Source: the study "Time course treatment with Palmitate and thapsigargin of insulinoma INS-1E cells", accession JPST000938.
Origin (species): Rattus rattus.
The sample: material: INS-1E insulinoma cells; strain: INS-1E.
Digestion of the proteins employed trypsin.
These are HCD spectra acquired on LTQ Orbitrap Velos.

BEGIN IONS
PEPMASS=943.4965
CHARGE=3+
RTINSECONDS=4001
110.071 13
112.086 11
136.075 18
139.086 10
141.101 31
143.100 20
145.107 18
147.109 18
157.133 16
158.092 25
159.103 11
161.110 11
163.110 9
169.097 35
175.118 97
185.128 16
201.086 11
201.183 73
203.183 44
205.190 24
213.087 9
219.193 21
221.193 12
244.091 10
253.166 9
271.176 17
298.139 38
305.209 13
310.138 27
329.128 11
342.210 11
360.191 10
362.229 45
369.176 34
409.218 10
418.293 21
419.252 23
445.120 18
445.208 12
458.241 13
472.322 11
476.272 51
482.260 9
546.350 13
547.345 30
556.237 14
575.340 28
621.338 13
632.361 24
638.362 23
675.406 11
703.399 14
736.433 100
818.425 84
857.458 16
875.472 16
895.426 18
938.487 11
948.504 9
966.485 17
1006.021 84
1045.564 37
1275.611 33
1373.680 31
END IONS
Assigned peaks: 112.09 R-NH3 immonium; 136.08 Y immonium; 141.10 internal PA-CO; 157.13 internal AL-CO; 158.09 y(1)-NH3; 169.10 internal PA; 175.12 y(1); 185.13 internal AL; 201.09 internal AE; 213.09 internal DP; 244.09 internal GAD; 271.18 y(2)-NH3; 298.14 internal PAE; 305.21 tag ion; 310.14 internal PPD; 329.13 internal PAC[Carbamidomethyl]; 342.21 y(3)-NH3; 362.23 b(1); 369.18 internal PAEA; 419.25 b(2); 472.32 y(4); 476.27 b(3); 482.26 internal PAEAL; 547.35 a(4); 575.34 b(4); 632.36 b(5); 638.36 internal PAEALR; 675.41 a(6); 703.40 b(6); 736.43 y(6); 818.43 b(7); 857.46 y(15)++; 948.50 y(8); 1006.02 y(18)++; 1045.56 y(9); 1373.68 y(12)
Ranked matches: {"[iTRAQ8plex]-GGGVGADPAEALRPAC[Carbamidomethyl]PPDYTLALR": "almost certain"}
Bond coverage: 14 of 24
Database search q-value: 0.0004
Source protein: Neuroligin-2 (Nlgn2, Q62888)
Location: 751-775
Measured neutral mass: 2827.468 Da